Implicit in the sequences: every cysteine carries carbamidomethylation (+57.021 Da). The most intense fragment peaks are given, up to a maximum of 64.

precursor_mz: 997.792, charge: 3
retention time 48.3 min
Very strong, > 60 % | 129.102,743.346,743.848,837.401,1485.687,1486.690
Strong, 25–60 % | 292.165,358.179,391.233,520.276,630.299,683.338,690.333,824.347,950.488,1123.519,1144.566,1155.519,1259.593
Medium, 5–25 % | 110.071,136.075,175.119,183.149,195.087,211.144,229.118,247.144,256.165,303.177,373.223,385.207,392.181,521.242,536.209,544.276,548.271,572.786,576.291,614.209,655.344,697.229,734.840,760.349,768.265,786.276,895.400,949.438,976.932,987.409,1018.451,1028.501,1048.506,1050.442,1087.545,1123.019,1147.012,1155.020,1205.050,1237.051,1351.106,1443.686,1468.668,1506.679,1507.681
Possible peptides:
1. YKVEYPIM(ox)YSTDPEN(deam)GHIFNCIQR - secure
Modified residues: oxidation on M8 and deamidation on N15 | Intensity explained: 68% | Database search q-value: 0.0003 | Taxon: Homo sapiens | Residues the ladder does not order: Y1-K2, P6-D12, P13-E14, C21-I22
Peak identities:
  110.071 immonium H
  136.075 immonium Y
  175.119 y1
  183.149 int PI-CO
  195.087 int GH
  211.144 int PI
  229.118 int VE
  292.165 b2
  303.177 y2
  358.179 int PIM(ox)
  373.223 b3-H2O
  391.233 b3
  392.181 int VEY
  520.276 b4
  521.242 int YPIM(ox)
  536.209 int PEN(deam)GH
  544.276 y8²⁺
  572.786 y9²⁺
  576.291 y4
  630.299 y10²⁺
  655.344 a5
  683.338 b5
  690.333 y5
  734.840 y12-NH3²⁺
  743.346 y12²⁺
  743.848 y12²⁺ iso1
  837.401 y6
  950.488 y7
  1087.545 y8
  1123.019 y19-CH4SO²⁺
  1144.566 y9
  1155.020 y19²⁺
  1259.593 y10
  1468.668 y12-NH3
  1485.687 y12
  1486.690 y12 iso1
  1506.679 b12
  1507.681 b12 iso1

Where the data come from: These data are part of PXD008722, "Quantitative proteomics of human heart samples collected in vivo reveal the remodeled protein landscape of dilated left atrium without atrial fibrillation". Species: Homo sapiens. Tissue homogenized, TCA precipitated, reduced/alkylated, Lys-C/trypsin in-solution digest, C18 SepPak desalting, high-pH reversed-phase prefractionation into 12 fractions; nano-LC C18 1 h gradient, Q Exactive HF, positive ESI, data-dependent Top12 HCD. Digestion protease: trypsin. Fragmentation used: HCD.